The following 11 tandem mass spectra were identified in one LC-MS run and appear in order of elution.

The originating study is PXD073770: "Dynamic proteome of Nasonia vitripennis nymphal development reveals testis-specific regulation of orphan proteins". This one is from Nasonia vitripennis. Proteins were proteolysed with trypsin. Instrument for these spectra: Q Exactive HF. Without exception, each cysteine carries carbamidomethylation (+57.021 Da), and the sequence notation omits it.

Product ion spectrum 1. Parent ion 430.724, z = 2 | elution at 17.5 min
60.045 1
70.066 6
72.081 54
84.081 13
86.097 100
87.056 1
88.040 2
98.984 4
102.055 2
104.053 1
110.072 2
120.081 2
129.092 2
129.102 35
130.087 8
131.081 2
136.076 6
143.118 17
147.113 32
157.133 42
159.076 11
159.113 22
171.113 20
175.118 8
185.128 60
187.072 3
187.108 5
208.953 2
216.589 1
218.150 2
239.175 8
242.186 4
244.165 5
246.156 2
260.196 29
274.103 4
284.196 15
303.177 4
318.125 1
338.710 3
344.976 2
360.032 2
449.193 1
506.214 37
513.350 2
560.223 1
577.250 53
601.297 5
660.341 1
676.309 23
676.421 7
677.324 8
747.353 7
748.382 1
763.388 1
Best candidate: LAVAGNCR (prob. 99%)
Fragment matches:
| m/z | ion |
|---|---|
| 86.097 | immonium L/I |
| 185.128 | b2 |
| 72.081 | immonium V |
| 577.250 | y5 |
| 157.133 | a2 |
| 506.214 | y4 |
| 171.113 | int. AV |
| 143.118 | int. AV-28 |
| 284.196 | b3 |
| 175.118 | y1 |
| 747.353 | y7 |
| 560.223 | y5-17 |
| 318.125 | y2-17 |
| 449.193 | y3 |
| 87.056 | immonium N |

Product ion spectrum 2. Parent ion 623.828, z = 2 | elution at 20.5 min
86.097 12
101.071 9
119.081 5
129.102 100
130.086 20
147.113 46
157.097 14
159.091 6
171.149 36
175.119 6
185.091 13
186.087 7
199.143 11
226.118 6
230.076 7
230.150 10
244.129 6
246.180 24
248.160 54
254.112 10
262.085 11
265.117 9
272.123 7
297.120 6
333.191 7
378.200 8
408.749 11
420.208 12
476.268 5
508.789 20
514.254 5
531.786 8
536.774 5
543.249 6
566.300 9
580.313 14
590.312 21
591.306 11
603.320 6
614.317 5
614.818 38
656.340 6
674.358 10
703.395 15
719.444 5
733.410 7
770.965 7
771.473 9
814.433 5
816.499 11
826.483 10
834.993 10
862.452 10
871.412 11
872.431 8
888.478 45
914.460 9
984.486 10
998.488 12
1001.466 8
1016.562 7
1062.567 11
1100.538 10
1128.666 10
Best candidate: SPSLEKETEVK (prob. 98%)
Fragment matches:
| m/z | ion |
|---|---|
| 129.102 | y1-18 |
| 147.113 | y1 |
| 614.818 | parent-18(2+) |
| 246.180 | y2 |
| 130.086 | y1-17 |
| 580.313 | y10(2+) |
| 157.097 | a2 |
| 185.091 | b2 |
| 86.097 | immonium L/I |
| 1062.567 | y9 |
| 862.452 | y7 |
| 254.112 | b3-18 |
| 1100.538 | b10 |
| 1001.466 | b9 |
| 531.786 | y9(2+) |
| 872.431 | b8 |
| 733.410 | y6 |
| 272.123 | b3 |
| 244.129 | a3 |
| 476.268 | y4 |
| 514.254 | b5 |
Likely co-fragmented peptide: NDKGQLGLGDTK/2 at m/z 623.33, with b2 230.076, y2 248.160, y4 420.208, b5 543.249, y6 590.312, y7 703.395, y9 888.478, b10 998.488

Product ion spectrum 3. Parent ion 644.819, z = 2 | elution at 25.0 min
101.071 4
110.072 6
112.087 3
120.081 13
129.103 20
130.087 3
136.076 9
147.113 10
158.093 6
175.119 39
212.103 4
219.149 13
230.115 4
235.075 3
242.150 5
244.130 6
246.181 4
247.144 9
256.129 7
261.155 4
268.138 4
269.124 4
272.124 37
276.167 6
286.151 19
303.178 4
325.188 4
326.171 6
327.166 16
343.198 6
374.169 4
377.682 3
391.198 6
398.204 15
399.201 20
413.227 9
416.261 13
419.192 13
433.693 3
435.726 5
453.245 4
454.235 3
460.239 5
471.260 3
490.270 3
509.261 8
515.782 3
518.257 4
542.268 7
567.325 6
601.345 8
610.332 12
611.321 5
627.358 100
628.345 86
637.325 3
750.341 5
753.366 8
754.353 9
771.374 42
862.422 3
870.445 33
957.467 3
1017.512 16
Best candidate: GDVFVQTEHTR (prob. 99%)
Fragment matches:
| m/z | ion |
|---|---|
| 771.374 | y6 |
| 175.119 | y1 |
| 272.124 | b3 |
| 870.445 | y7 |
| 1017.512 | y8 |
| 419.192 | b4 |
| 120.081 | immonium F |
| 413.227 | y3 |
| 754.353 | y6-17 |
| 509.261 | y8(2+) |
| 753.366 | y6-18 |
| 542.268 | y4 |
| 244.130 | a3 |
| 276.167 | y2 |
| 110.072 | immonium H |
| 391.198 | a4 |
| 158.093 | y1-17 |
| 435.726 | y7(2+) |
| 518.257 | b5 |
| 101.071 | immonium Q |
| 112.087 | immonium R-17 |
| 490.270 | a5 |
| 377.682 | y6-17(2+) |

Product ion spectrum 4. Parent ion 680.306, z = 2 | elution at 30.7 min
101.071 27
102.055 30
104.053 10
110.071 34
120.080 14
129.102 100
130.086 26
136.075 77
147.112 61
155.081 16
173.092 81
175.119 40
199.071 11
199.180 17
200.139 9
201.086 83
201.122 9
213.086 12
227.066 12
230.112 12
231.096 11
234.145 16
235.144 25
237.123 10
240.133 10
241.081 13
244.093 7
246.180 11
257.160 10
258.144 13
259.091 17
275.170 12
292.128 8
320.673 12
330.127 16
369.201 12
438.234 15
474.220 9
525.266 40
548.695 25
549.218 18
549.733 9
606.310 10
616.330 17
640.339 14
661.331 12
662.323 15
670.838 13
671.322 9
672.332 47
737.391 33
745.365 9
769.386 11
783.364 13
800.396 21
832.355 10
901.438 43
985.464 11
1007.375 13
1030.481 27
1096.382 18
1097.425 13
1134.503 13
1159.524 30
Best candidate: AEEETQFSYQK (prob. 99%)
Fragment matches:
| m/z | ion |
|---|---|
| 129.102 | y1-18 |
| 201.086 | b2 |
| 173.092 | a2 |
| 136.075 | immonium Y |
| 147.112 | y1 |
| 672.332 | y5 |
| 901.438 | y7 |
| 525.266 | y4 |
| 1159.524 | y9 |
| 102.055 | immonium E |
| 1030.481 | y8 |
| 101.071 | immonium Q |
| 130.086 | y1-17 |
| 800.396 | y6 |
| 259.091 | int. EE |
| 330.127 | b3 |
| 438.234 | y3 |
| 120.080 | immonium F |
| 258.144 | y2-17 |
| 241.081 | int. EE-18 |
| 783.364 | y6-17 |
| 275.170 | y2 |
| 213.086 | int. ET-18 |
| 230.112 | int. TQ |
| 231.096 | int. ET |
| 257.160 | y2-18 |
| 292.128 | int. YQ |

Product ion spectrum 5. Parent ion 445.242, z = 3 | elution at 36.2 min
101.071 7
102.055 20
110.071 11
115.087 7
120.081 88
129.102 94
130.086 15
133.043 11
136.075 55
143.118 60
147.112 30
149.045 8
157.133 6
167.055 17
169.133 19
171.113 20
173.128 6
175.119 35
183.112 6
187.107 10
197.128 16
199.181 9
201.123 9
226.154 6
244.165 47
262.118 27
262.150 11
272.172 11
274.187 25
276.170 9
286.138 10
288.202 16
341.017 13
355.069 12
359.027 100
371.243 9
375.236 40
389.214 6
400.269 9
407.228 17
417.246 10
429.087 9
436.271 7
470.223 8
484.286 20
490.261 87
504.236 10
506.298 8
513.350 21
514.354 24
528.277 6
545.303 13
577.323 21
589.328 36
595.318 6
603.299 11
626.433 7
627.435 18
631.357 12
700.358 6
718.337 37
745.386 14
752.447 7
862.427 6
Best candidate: FKPVGSEVDSIR (prob. 99%)
Fragment matches:
| m/z | ion |
|---|---|
| 120.081 | immonium F |
| 490.261 | y4 |
| 375.236 | y3 |
| 589.328 | y5 |
| 175.119 | y1 |
| 102.055 | immonium E |
| 288.202 | y2 |
| 745.386 | b7 |
| 276.170 | b2 |
| 470.223 | int. PVGSE |
| 700.358 | y6-18 |
| 862.427 | y8 |

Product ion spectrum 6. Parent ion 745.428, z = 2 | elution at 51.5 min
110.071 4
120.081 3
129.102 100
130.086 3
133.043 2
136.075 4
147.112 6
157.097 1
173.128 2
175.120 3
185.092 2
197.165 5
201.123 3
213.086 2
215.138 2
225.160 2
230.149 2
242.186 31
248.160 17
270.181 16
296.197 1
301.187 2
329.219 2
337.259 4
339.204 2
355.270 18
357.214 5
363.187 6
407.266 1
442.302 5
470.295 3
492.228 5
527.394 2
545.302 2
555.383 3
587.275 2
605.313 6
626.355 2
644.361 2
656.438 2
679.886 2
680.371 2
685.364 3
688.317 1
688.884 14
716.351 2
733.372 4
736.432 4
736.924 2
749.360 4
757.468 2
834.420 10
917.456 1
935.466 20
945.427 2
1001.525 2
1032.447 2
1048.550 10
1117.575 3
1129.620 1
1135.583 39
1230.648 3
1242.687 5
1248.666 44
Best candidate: IKISLTTQLEDTK (prob. 99%)
Fragment matches:
| m/z | ion |
|---|---|
| 129.102 | y1-18 |
| 1248.666 | y11 |
| 1135.583 | y10 |
| 242.186 | b2 |
| 935.466 | y8 |
| 355.270 | b3 |
| 248.160 | y2 |
| 688.884 | y12(2+) |
| 1048.550 | y9 |
| 834.420 | y7 |
| 605.313 | y5 |
| 147.112 | y1 |
| 363.187 | y3 |
| 442.302 | b4 |
| 1242.687 | b11 |
| 492.228 | y4 |
| 337.259 | b3-18 |
| 733.372 | y6 |
| 130.086 | y1-17 |
| 555.383 | b5 |
| 1117.575 | y10-18 |
| 1230.648 | y11-18 |
| 201.123 | int. IS |
| 225.160 | b2-17 |
| 230.149 | y2-18 |
| 680.371 | y12-17(2+) |
| 173.128 | int. IS-28 |
| 215.138 | int. LT |
| 716.351 | y6-17 |
| 329.219 | int. KIS |
| 527.394 | a5 |
| 656.438 | b6 |
| 917.456 | y8-18 |

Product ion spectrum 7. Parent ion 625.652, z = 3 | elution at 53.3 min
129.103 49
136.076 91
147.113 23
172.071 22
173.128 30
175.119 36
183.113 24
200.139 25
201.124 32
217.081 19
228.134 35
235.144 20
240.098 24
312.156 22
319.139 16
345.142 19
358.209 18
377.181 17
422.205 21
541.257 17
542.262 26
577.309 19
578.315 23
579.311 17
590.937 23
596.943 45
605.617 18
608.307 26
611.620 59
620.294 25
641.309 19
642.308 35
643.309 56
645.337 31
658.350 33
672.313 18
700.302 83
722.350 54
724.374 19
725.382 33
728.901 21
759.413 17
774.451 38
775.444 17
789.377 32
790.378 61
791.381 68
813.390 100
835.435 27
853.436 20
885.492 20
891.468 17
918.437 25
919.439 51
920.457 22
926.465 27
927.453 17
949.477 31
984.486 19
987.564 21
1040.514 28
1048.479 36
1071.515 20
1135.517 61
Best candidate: AAGHEAYIININSVAGM[Oxidation]K (prob. 90%)
Fragment matches:
| m/z | ion |
|---|---|
| 813.390 | b8 |
| 136.076 | immonium Y |
| 700.302 | b7 |
| 722.350 | y7 |
| 129.103 | y1-18 |
| 228.134 | int. VAG |
| 658.350 | y7-64 |
| 949.477 | y9 |
| 1040.514 | b10 |
| 835.435 | y8 |
| 926.465 | b9 |
| 608.307 | y6 |
| 147.113 | y1 |
| 422.205 | y4 |
| 577.309 | b11(2+) |
| 358.209 | y4-64 |
| 672.313 | a7 |

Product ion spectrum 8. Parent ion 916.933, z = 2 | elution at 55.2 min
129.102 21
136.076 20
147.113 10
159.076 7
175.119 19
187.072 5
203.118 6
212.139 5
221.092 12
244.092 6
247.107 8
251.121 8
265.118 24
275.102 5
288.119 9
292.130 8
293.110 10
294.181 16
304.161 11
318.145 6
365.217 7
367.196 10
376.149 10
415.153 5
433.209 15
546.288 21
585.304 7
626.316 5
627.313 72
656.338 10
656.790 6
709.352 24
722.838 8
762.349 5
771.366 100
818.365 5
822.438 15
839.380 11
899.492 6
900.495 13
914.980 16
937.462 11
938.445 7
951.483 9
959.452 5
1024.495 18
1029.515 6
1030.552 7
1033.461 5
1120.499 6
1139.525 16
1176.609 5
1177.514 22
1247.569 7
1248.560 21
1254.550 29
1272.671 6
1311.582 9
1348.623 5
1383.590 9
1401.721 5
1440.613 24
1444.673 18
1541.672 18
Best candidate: YGAPPVAGSGYADPYGYK (prob. 90%)
Fragment matches:
| m/z | ion |
|---|---|
| 771.366 | y15(2+) |
| 627.313 | y5 |
| 1177.514 | y11 |
| 1248.560 | y12 |
| 129.102 | y1-18 |
| 136.076 | immonium Y |
| 1444.673 | y14 |
| 294.181 | int. PPV |
| 221.092 | b2 |
| 376.149 | int. DPY |
| 367.196 | y3 |
| 656.338 | b7 |
| 147.113 | y1 |
| 292.130 | b3 |
| 722.838 | y14(2+) |
| 365.217 | int. APPV |
| 585.304 | b6 |
| 318.145 | int. PYG |
| 1120.499 | y10 |
| 1033.461 | y9 |
Likely co-fragmented peptide: EYTGEDDSDLYLEER/2 at m/z 917.39, with y1 175.119, b2 293.110, y2 304.161, y4 546.288, y5 709.352, y6 822.438, y7 937.462, y8 1024.495, y9 1139.525, y10 1254.550, y11 1383.590, y12 1440.613

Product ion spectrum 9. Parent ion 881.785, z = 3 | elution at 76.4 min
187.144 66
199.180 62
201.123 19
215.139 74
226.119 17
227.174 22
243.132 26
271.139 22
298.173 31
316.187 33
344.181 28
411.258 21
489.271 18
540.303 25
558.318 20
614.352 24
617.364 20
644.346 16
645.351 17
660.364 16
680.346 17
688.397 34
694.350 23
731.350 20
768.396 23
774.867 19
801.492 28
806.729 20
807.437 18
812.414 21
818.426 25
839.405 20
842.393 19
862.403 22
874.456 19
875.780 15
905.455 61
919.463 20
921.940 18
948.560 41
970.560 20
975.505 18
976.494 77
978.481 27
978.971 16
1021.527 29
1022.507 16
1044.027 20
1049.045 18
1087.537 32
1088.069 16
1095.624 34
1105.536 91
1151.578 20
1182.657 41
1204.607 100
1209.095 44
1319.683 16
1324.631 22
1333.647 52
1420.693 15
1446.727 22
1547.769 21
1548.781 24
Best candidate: LIDGASHIVDSSEHSFFLATQGAIK (prob. 99%)
Fragment matches:
| m/z | ion |
|---|---|
| 199.180 | a2 |
| 1209.095 | y23(2+) |
| 1182.657 | y11 |
| 948.560 | y9 |
| 688.397 | y7 |
| 1095.624 | y10 |
| 1087.537 | y20(2+) |
| 1021.527 | b10 |
| 801.492 | y8 |
| 978.481 | b18(2+) |
| 694.350 | b7 |
| 768.396 | y14(2+) |
| 1324.631 | b13 |
| 227.174 | b2 |
| 1044.027 | y19(2+) |
| 1151.578 | y22(2+) |
| 617.364 | y6 |
| 731.350 | b14(2+) |
| 839.405 | b16-18(2+) |
| 774.867 | b15(2+) |
| 975.505 | y18(2+) |
| 921.940 | b17(2+) |
| 807.437 | b8 |
| 660.364 | y12(2+) |
| 875.780 | parent-18(3+) |
Likely co-fragmented peptide: TITLEVEASDTIENVK/2 at m/z 881.46, with b2 215.139, b3 316.187, y4 489.271, b5 558.318, y7 818.426, y8 905.455, y9 976.494, y10 1105.536, y11 1204.607, y12 1333.647, y13 1446.727

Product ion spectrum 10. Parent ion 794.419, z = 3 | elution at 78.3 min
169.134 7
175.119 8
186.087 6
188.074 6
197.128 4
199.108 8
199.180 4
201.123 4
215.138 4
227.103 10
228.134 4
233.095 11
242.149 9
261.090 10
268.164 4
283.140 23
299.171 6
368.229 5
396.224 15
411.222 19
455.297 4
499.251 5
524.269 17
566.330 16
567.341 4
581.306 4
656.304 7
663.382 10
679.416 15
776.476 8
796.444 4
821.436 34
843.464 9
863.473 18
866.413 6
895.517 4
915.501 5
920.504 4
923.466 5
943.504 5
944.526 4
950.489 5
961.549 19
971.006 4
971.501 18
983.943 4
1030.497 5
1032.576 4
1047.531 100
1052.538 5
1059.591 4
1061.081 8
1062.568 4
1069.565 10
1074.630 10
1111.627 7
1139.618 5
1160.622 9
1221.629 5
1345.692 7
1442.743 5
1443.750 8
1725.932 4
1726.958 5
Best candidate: MEPGQLPGLLGQIPEPNANHLR (prob. 90%)
Fragment matches:
| m/z | ion |
|---|---|
| 1047.531 | y9 |
| 821.436 | y7 |
| 283.140 | int. PGQ |
| 411.222 | y7(2+) |
| 863.473 | y16(2+) |
| 524.269 | y9(2+) |
| 566.330 | int. PGLLGQ |
| 396.224 | int. PGQL |
| 233.095 | a2 |
| 227.103 | int. EP |
| 261.090 | b2 |
| 242.149 | int. QL |
| 1160.622 | y10 |
| 175.119 | y1 |
| 1061.081 | y20(2+) |
| 199.108 | int. EP-28 |
| 1345.692 | y12 |
| 656.304 | b6 |
| 299.171 | int. GQL |
| 186.087 | int. GQ |
| 1030.497 | y9-17 |
| 923.466 | b9 |
| 1221.629 | b12 |
| 268.164 | int. LPG |
| 1725.932 | y16 |

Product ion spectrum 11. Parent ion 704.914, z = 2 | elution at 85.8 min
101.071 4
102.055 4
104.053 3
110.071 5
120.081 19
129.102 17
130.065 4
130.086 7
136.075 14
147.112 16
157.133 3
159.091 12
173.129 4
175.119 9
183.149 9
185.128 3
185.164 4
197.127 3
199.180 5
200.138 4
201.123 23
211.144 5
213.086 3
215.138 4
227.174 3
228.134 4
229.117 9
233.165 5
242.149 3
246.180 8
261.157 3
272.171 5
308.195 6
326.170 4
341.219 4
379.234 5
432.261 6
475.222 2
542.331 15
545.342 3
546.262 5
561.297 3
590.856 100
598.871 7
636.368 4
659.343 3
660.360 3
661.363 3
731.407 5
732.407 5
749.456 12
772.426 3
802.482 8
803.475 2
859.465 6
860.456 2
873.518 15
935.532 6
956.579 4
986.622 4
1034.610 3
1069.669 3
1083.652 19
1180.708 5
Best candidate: DLPPIAGSIIWVK (prob. 99%)
Fragment matches:
| m/z | ion |
|---|---|
| 590.856 | y11(2+) |
| 201.123 | a2 |
| 1083.652 | y10 |
| 129.102 | y1-18 |
| 147.112 | y1 |
| 873.518 | y8 |
| 542.331 | y10(2+) |
| 159.091 | immonium W |
| 229.117 | b2 |
| 183.149 | int. LP-28 |
| 802.482 | y7 |
| 246.180 | y2 |
| 130.086 | y1-17 |
| 432.261 | y3 |
| 308.195 | int. LPP |
| 379.234 | int. PPIA |
| 211.144 | int. LP |
| 199.180 | int. II-28 |
| 1180.708 | y11 |
| 326.170 | b3 |
| 227.174 | int. II |
| 545.342 | y4 |
| 157.133 | int. IA-28 |
| 185.128 | int. IA |
Likely co-fragmented peptide: IGASLNPATSNLLSLLAENGR/3 at m/z 704.39, with y1 175.119, b3 242.149, y4 475.222, y5 546.262, y6 659.343, y7 772.426, y8 859.465